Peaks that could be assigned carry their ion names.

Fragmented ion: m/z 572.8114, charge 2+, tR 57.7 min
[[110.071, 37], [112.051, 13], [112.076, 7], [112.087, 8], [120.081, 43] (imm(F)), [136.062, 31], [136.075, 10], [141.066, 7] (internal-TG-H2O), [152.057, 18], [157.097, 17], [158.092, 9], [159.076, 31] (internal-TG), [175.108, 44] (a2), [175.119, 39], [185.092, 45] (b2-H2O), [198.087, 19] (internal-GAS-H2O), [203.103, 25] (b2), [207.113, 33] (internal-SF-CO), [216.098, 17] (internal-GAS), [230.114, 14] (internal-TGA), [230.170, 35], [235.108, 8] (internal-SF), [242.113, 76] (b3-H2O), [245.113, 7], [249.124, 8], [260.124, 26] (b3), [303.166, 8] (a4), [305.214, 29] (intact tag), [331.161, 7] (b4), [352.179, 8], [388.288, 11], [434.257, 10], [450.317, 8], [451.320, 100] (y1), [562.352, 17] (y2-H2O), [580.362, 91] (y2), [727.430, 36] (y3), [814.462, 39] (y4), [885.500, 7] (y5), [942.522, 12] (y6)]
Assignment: TTGASFEK(+304.21)
Reliability: very high, 99%
PTMs: a TMTpro tag on K8
Mass error: -1.2 ppm
Matched intensity: 73%
Bonds covered: 6 of 7
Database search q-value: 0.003
From protein: Secretory carrier-associated membrane protein 1 (SCAMP1, O15126)
Residues: 291-298
Residues whose order the peaks leave open: none

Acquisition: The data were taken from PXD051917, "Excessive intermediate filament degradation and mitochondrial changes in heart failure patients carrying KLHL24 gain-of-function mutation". Biological source: Homo sapiens. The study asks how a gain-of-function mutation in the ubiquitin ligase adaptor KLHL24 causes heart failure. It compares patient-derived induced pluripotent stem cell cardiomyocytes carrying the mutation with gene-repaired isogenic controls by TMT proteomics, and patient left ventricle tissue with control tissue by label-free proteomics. Proteolytic enzyme: trypsin. Peptides were fragmented with HCD and the spectra were recorded on Orbitrap Exploris 480.